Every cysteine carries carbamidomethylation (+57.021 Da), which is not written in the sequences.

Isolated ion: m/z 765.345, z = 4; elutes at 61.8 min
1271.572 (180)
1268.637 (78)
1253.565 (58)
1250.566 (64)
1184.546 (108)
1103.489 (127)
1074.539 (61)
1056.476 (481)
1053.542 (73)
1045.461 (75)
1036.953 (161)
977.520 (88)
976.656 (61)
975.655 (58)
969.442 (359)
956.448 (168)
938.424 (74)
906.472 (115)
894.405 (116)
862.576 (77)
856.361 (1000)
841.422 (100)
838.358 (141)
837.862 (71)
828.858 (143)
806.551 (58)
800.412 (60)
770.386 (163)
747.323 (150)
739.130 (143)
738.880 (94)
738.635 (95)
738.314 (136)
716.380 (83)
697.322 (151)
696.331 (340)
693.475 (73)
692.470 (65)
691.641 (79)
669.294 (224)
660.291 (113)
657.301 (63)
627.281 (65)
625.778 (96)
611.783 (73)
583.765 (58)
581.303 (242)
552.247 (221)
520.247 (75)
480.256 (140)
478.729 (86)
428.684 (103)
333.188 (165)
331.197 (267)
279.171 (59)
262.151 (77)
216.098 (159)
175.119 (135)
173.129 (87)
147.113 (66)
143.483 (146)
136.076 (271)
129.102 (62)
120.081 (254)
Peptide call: M(ox)STLHALADM(ox)FSSSYLSQSLCDTFASR
Probability: 0.99
Molecular formula: C129H200N34O46S3 | Monoisotopic mass: 3057.3518 Da | Bond coverage: 19 of 26 | Species: Caenorhabditis elegans | Measured neutral mass: 3057.351 Da
Assigned peaks: 175.119: y1 | 262.151: y2 | 333.188: y3 | 480.256: y4 | 581.303: y5 | 696.331: y6 | 856.361: y7 | 428.684: y7++ | 969.442: y8 | 1056.476: y9 | 1184.546: y10 | 1271.572: y11 | 657.301: b6 | 770.386: b7 | 841.422: b8 | 956.448: b9 | 478.729: b9++ | 1103.489: b10 | 552.247: b10++ | 1250.566: b11 | 625.778: b11++ | 669.294: b12++ | 837.862: b15++ | 894.405: b16++ | 1045.461: b19++ | 838.358: y7-H2O | 583.765: y10-H2O++ | 1253.565: y11-H2O | 627.281: y11-H2O++ | 660.291: b12-H2O++ | 747.323: b14-H2O++ | 828.858: b15-H2O++ | 1036.953: b19-NH3++ | 216.098: internal SQ | 120.081: imm F | 136.076: imm Y

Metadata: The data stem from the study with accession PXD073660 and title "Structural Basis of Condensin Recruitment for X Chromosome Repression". The material is from Caenorhabditis elegans. The peptides come from proteins digested with trypsin. Instrument of acquisition: Orbitrap Ascend.